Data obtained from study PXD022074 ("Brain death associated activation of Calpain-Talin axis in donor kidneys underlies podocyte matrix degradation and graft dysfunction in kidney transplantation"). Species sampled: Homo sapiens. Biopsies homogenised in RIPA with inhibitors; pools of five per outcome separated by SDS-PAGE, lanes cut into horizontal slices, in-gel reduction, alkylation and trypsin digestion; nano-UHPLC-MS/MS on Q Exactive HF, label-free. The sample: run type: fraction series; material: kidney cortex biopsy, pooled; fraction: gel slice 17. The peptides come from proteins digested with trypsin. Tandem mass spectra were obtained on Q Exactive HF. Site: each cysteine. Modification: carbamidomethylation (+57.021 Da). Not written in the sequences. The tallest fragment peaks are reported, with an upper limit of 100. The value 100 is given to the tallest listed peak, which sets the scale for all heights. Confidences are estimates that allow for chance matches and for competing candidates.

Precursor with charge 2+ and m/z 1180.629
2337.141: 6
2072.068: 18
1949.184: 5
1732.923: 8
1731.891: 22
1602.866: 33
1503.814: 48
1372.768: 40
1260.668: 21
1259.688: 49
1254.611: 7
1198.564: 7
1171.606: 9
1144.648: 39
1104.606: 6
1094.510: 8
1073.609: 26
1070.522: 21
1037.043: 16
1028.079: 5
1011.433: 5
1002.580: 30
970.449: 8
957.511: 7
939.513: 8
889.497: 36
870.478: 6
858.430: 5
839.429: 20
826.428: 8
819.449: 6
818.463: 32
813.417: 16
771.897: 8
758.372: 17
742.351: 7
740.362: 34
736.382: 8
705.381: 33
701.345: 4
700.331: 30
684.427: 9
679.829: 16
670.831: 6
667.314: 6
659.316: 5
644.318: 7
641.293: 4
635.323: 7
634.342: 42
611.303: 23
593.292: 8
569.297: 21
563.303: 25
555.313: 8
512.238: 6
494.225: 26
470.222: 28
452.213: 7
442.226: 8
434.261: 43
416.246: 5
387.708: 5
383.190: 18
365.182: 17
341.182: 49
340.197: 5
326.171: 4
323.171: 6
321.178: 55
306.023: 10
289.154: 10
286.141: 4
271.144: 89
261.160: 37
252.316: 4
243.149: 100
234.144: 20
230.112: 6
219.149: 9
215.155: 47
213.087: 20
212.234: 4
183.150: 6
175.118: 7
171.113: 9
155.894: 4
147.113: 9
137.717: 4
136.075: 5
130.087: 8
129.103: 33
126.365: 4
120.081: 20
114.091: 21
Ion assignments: 147.113 (y1 +K); 234.144 (y2 +S); 321.178 (y3 +S); 434.261 (y4 +I); 563.303 (y5 +E); 634.342 (y6 +A); 705.381 (y7 +A); 818.463 (y8 +L); 889.497 (y9 +A); 1002.580 (y10 +L); 1073.609 (y11 +A); 1144.648 (y12 +A); 1259.688 (y13 +D); 1372.768 (y14 +L); 1503.814 (y15 +M); 1602.866 (y16 +V); 1731.891 (y17 +E); 2072.068 (y20 +PDK); 289.154 (b2 +(+42.01)-VF); 758.372 (b6); 644.318 (b11^2+); 679.829 (b12^2+ +A); 736.382 (b13^2+ +L); 771.897 (b14^2+ +A); 129.103 (y1-18); 130.087 (y1-17); 416.246 (y4-18); 271.144 (b2-18); 740.362 (b6-18); 839.429 (b7-18); 1198.564 (b10-18); 635.323 (b11-18^2+); 670.831 (b12-18^2+); 114.091 (a1); 261.160 (a2); 1171.606 (p-18^2+); 213.087 (int(PD)); 341.182 (int(PDK)); 470.222 (int(PDKE)); 569.297 (int(PDKEV)); 700.331 (int(PDKEVM)); 120.081 (Imm-F)
Proposed peptide: (+42.01)-VFPDKEVMLDAALALAAEISSK (moderate); alternatively VFPDK(+42.01)EVMLDAALALAAEISSK (very low)
From protein: Delta(3,5)-Delta(2,4)-dienoyl-CoA isomerase, mitochondrial (ECH1, Q13011)
Observed mass: 2359.243 Da